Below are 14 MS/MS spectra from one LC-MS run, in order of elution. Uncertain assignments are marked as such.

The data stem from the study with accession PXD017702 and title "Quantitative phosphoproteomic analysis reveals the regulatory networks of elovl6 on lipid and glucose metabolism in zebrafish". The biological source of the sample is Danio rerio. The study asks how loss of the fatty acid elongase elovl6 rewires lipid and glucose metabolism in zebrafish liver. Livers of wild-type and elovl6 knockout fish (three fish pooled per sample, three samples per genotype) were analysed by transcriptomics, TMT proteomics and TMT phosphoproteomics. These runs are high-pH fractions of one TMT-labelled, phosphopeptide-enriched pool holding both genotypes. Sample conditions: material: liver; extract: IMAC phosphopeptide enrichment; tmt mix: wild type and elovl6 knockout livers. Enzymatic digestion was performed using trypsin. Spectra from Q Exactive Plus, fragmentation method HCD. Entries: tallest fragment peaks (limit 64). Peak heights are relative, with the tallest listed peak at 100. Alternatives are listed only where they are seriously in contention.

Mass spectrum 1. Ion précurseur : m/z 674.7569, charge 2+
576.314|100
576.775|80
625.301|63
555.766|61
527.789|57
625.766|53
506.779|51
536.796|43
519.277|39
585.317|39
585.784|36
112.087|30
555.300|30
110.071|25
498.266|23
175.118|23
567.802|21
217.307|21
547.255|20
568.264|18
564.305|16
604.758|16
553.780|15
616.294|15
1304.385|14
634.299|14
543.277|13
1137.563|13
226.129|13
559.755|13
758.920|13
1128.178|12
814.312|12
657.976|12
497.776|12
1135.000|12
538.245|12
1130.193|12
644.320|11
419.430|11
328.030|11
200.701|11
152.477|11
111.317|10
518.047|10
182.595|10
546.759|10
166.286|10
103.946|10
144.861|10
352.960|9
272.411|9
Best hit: no confident match

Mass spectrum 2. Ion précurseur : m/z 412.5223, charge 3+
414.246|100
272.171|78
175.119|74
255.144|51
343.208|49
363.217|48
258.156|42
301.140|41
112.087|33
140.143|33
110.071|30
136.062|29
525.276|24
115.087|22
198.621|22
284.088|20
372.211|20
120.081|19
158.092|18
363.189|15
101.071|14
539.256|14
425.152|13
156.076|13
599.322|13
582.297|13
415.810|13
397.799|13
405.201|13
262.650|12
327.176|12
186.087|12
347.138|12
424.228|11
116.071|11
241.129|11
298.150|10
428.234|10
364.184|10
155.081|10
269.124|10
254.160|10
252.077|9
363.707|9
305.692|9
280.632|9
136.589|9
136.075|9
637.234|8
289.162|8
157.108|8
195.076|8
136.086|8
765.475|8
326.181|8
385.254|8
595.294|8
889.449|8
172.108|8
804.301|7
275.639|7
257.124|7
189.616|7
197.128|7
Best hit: no peptide assigned

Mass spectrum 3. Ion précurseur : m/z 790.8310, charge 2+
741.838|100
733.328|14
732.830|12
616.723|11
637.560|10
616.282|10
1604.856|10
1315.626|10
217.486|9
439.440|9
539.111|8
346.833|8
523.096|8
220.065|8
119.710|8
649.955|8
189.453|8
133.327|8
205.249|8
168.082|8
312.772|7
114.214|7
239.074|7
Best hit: no confident match

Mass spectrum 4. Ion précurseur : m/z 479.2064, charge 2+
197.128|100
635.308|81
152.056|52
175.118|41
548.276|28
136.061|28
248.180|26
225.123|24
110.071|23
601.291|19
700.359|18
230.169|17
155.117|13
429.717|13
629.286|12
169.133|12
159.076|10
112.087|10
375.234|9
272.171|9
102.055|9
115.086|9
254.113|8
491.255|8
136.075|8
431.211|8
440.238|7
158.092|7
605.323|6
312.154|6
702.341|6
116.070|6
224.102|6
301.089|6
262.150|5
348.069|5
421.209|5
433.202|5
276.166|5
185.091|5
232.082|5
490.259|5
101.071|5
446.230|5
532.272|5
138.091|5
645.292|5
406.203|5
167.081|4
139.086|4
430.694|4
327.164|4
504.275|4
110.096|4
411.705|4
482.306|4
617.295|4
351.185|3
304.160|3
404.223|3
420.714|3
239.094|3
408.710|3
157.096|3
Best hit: (ac)-S(ph)LSGSQTR
How sure: highly likely
Calculated monoisotopic mass: 956.3964 Da | Error: +1.9 ppm | Bond coverage: 6 of 7 | Order taken from the database: S1-L2
Assignments:
101.07	imm(Q)
112.09	imm(R-NH3)
158.09	y1-NH3
175.12	y1
225.12	b2-H3PO4
276.17	y2
312.15	b3-H3PO4
404.22	y3
491.26	y4
548.28	y5
617.30	y6-H2O
635.31	y6

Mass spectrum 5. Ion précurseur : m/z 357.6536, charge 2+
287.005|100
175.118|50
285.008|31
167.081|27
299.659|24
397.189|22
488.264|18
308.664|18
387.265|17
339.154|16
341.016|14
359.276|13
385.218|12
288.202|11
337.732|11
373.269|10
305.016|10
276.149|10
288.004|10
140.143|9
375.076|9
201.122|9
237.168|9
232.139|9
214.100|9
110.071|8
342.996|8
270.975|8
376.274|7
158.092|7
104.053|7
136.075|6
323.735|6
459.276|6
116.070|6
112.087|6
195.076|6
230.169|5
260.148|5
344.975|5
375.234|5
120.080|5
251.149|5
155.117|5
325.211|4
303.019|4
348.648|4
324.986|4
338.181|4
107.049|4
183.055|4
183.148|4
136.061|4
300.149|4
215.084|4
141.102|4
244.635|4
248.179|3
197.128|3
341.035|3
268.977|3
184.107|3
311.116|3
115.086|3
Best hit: no confident match

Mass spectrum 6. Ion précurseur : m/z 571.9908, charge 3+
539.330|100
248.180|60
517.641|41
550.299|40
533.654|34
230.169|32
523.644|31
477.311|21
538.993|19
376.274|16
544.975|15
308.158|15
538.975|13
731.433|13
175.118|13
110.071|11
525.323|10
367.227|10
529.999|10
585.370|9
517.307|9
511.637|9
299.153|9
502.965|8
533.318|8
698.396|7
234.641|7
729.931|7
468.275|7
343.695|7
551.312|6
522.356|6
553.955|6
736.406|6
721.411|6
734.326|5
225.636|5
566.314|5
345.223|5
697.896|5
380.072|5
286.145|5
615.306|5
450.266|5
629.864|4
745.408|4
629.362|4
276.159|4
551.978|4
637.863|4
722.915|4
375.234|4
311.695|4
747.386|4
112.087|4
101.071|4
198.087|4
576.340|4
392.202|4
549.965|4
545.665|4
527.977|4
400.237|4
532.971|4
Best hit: unassigned

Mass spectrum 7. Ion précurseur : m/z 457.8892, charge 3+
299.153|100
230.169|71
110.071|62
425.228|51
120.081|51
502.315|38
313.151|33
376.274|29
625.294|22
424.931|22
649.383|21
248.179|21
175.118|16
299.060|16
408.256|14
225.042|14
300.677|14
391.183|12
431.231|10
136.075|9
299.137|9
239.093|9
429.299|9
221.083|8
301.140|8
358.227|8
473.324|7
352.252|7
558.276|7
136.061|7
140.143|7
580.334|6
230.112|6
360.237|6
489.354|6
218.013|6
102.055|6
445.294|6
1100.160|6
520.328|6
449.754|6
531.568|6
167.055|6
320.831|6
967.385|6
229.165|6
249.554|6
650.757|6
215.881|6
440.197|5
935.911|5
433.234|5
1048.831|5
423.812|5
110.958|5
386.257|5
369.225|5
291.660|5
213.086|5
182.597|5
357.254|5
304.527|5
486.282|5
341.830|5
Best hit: no confident match

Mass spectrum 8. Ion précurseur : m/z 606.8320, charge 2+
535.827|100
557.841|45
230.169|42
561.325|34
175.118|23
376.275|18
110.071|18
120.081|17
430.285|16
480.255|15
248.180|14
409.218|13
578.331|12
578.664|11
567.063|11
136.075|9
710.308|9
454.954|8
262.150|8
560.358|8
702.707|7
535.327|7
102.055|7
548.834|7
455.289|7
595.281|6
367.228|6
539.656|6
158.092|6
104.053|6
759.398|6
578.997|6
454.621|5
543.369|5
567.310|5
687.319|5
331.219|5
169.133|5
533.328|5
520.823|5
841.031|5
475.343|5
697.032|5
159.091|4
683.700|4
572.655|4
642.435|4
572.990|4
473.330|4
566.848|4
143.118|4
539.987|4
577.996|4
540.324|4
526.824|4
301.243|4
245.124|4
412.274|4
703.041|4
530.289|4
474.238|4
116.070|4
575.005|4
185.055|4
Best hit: (tmt)-SLLVQT(ph)SR
How sure: more likely than not
Assignments:
158.09	y1-NH3
175.12	y1
230.17	cleaved tag
245.12	y2-NH3
262.15	y2
412.27	b2-H2O
430.29	b2
543.37	b3
557.84	parent-H3PO4 2+
642.44	b4

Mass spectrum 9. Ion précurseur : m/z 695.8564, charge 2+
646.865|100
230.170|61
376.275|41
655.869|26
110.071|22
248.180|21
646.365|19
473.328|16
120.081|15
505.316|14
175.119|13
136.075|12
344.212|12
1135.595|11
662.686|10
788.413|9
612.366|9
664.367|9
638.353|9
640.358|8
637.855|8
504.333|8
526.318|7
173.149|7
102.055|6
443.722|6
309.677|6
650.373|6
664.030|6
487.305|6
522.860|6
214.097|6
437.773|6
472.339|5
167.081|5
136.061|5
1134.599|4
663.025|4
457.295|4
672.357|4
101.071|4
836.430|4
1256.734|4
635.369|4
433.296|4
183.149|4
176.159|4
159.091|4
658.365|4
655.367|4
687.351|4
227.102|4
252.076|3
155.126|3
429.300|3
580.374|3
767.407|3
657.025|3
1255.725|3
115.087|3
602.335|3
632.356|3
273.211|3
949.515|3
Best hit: (tmt)-NLS(ph)FDEK(tmt)
How sure: highly likely
Calculated monoisotopic mass: 1389.6947 Da | Error: +2.6 ppm | Bond coverage: 5 of 6 | Order taken from the database: F4-D5
Assignments:
102.06	imm(E)
120.08	imm(F)
230.17	cleaved tag
344.21	b1
376.28	y1
429.30	a2
457.30	b2
487.31	y2-H2O
505.32	y2
526.32	b3-H3PO4
602.34	y3-H2O
646.87	parent-H3PO4 2+
767.41	y4
788.41	b5-H3PO4
836.43	y5-H3PO4
949.52	y6-H3PO4

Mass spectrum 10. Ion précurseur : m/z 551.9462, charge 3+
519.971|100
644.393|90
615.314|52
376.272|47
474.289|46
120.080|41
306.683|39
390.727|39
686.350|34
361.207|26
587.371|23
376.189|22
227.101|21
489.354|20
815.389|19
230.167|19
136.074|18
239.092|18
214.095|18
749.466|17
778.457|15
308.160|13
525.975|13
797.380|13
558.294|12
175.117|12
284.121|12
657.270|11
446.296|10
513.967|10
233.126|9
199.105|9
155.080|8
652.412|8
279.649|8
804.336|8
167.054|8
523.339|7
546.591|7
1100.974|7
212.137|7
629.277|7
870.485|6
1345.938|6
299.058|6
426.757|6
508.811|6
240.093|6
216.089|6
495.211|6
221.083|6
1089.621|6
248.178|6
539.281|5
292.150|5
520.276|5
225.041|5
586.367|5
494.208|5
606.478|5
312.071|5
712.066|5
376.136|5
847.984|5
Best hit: (tmt)-MILGPEAGS(ph)LSNR
How sure: highly likely
Calculated monoisotopic mass: 1652.8160 Da | Error: +0.5 ppm | Bond coverage: 7 of 12 | Order taken from the database: P5-E6, A7-L10, S11-N12
Assignments:
175.12	y1
230.17	cleaved tag
279.65	y5-H3PO4 2+
284.12	int(GPE)
308.16	y6-H3PO4 2+
361.21	b1
376.19	y3
446.30	a2
474.29	b2
558.29	y5-H3PO4
587.37	b3
615.31	y6-H3PO4
644.39	b4
686.35	y7-H3PO4
815.39	y8-H3PO4
870.49	b6

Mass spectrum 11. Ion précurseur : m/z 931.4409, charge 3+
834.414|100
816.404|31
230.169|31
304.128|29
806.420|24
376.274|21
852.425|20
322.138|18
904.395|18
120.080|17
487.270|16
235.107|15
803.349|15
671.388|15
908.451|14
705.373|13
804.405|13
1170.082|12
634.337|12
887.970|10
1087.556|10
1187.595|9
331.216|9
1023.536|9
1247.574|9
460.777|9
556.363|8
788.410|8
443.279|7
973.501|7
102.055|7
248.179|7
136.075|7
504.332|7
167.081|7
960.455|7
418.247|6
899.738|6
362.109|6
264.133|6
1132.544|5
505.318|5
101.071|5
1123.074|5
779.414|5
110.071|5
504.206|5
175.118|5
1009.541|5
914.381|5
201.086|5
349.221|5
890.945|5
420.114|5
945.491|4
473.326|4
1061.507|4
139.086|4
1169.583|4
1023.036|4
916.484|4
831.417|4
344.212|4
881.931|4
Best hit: (tmt)-NVLDC(cam)ETANGLK(tmt)GGGVEAESS(ph)F
How sure: more likely than not
Alternative assignments: (tmt)-NVLDC(cam)ETANGLK(tmt)GGGVEAES(ph)SF - less likely
Positional isomers that this scan does not fully resolve.
Assignments for the first candidate:
102.06	imm(E)
120.08	imm(F)
230.17	cleaved tag
235.11	y2-H3PO4
322.14	y3-H3PO4
344.21	b1
420.11	y3
443.28	b2
556.36	b3
671.39	b4
831.42	b5
960.46	b6
1061.51	b7
1132.54	b8

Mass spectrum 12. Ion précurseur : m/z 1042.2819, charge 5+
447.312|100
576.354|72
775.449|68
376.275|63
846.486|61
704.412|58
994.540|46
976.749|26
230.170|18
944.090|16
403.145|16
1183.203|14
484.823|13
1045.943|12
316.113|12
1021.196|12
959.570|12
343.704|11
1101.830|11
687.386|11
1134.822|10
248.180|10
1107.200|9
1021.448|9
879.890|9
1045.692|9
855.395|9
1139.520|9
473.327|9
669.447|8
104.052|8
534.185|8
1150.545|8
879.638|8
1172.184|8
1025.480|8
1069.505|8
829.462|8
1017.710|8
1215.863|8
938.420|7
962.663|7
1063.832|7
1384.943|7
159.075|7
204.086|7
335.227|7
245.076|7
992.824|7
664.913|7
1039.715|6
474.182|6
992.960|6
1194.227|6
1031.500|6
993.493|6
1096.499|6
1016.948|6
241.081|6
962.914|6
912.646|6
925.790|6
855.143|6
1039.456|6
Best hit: (tmt)-GK(tmt)PARPPPS(ph)DDDEEEEEK(tmt)S(ph)DDNDIMMSAEDAIAAQEAK(tmt)
How sure: less likely
Alternative assignments: (tmt)-GK(tmt)PARPPPS(ph)DDDEEEEEK(tmt)SDDNDIMMS(ph)AEDAIAAQEAK(tmt) - less likely; (tmt)-GK(tmt)PARPPPSDDDEEEEEK(tmt)S(ph)DDNDIMMS(ph)AEDAIAAQEAK(tmt) - less likely
Positional isomers that this scan does not fully resolve.
Assignments for the first candidate:
104.05	imm(M)
159.08	int(SA)
230.17	cleaved tag
245.08	int(DE)
316.11	int(AED)
343.70	y4-H2O 2+
376.28	y1
403.15	int(SAED)
447.31	y2
484.82	b5 2+
576.35	y3
664.91	b9-H3PO4 2+
687.39	y4-NH3
704.41	y4
775.45	y5
829.46	y6-NH3
846.49	y6
959.57	y7

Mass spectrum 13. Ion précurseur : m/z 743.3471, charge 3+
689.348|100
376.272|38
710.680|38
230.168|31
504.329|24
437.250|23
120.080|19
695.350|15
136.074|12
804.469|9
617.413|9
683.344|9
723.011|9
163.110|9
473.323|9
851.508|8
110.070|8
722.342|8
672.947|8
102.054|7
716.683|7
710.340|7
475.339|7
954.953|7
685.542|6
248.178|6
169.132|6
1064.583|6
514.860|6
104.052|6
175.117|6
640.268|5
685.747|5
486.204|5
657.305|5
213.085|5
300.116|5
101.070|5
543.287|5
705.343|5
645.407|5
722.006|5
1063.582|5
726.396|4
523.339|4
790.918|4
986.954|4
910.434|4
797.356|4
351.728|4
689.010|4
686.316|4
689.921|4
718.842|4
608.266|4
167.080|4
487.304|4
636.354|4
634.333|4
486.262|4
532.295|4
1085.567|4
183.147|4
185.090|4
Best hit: unassigned

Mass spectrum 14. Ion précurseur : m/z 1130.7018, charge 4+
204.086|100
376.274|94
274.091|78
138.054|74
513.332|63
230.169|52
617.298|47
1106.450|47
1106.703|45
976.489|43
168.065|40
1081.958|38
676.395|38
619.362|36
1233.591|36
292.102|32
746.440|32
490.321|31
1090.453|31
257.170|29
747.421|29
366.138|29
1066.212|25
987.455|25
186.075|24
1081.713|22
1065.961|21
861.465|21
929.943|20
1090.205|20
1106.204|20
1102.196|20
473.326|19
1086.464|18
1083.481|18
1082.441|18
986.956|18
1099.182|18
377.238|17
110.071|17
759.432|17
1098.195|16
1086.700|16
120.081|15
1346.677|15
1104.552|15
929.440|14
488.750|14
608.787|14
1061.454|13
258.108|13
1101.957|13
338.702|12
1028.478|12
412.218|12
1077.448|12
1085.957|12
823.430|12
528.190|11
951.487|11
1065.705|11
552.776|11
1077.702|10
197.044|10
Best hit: unassigned